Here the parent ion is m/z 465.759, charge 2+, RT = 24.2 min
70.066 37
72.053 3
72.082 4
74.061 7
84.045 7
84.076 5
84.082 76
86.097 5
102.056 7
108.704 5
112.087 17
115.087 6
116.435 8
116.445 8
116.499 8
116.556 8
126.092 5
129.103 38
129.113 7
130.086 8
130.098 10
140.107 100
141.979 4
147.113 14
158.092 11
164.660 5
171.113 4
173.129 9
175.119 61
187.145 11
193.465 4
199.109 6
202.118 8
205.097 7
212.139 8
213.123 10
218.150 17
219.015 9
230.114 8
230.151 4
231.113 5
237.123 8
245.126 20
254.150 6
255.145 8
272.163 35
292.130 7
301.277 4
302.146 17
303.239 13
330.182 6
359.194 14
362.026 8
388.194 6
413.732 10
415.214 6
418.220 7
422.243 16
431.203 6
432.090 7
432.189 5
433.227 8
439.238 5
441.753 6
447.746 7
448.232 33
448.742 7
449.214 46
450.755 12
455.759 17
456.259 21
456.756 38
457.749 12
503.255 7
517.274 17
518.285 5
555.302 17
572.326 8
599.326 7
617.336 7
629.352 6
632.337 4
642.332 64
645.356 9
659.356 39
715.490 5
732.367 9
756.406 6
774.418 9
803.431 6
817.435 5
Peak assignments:
175.119: y1 +R
572.326: y5
422.243: y7++ +K(prop)S
272.163: b2 +SK(prop)
359.194: b3 +S
503.255: b5 +GS
659.356: b6 +R
330.182: b6++
756.406: b7 +P
158.092: y1-NH3
255.145: y2-NH3
555.302: y5-NH3
413.732: y7-NH3++
254.150: b2-H2O
642.332: b6-NH3
456.756: precursor-H2O++
388.194: int(SGSR)
70.066: P immonium
112.087: R-NH3 immonium
129.113: R immonium
Peptide: SK(prop)SGSRPR
Chance of being right: 0.90
PTMs: propionylation on K2; Formula: C37H67N15O13; Calculated monoisotopic mass: 929.5043 Da; Matched intensity: 34%; Bond coverage: 6 of 7; Neutral mass: 929.503 Da

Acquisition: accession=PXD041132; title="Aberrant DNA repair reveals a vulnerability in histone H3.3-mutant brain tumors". Organism of origin: Homo sapiens. Experimental condition: strain: U2OS; material: cells (histone gel bands from total extract). Proteolysis: trypsin. The spectra come from Q Exactive HF, and fragmentation was by HCD.